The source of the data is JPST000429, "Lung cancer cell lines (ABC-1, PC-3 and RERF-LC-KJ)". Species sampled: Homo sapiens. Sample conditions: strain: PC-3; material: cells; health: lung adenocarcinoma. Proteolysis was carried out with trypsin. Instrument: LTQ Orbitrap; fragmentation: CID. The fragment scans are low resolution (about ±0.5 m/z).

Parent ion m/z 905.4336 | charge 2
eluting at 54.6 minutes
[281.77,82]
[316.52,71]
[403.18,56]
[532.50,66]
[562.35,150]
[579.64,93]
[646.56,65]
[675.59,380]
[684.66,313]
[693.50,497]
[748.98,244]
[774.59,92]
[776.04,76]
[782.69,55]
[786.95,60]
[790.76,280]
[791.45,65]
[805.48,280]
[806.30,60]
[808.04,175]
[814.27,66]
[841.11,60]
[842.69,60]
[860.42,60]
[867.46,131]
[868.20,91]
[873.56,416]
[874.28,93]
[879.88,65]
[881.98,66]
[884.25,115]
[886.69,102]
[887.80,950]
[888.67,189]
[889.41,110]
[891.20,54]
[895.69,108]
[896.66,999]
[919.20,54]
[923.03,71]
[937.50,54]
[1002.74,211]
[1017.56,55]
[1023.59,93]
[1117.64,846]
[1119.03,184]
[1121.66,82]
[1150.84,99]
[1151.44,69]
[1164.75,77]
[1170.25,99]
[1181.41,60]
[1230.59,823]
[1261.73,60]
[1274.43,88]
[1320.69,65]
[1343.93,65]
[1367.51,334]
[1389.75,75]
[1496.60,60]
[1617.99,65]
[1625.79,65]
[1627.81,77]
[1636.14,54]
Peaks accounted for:
m/z 403.18: y3 +IDR
m/z 532.50: y4 +E
m/z 646.56: y5 +N
m/z 774.59: y6 +Q
m/z 873.56: y7 +V
m/z 1002.74: y8 +E
m/z 1117.64: y9 +D
m/z 1230.59: y10 +I
m/z 1367.51: y11 +H
m/z 684.66: y11(2+)
m/z 1496.60: y12 +E
m/z 748.98: y12(2+)
m/z 805.48: y13(2+) +I
m/z 841.11: y14(2+) +A
m/z 693.50: b6
m/z 937.50: b8 +DE
m/z 1164.75: b10 +VQ
m/z 562.35: b5-H2O
m/z 1261.73: b11-NH3
m/z 1389.75: b12-H2O
m/z 1617.99: b14-H2O
m/z 675.59: b6-H2O or y11-H2O(2+)
m/z 896.66: precursor-H2O(2+)
Leading candidate: EAIEHIDEVQNEIDR
Chance of being right: 0.99
Also possible: none
Molecular formula: C75H120N22O30
Monoisotopic mass: 1808.8541 Da
Mass error: -0.8 ppm
Bond coverage: 12 of 14
Observed mass: 1808.853 Da
Peptide ends: one end was not made by the enzyme
Residues the ladder does not order: I13-R15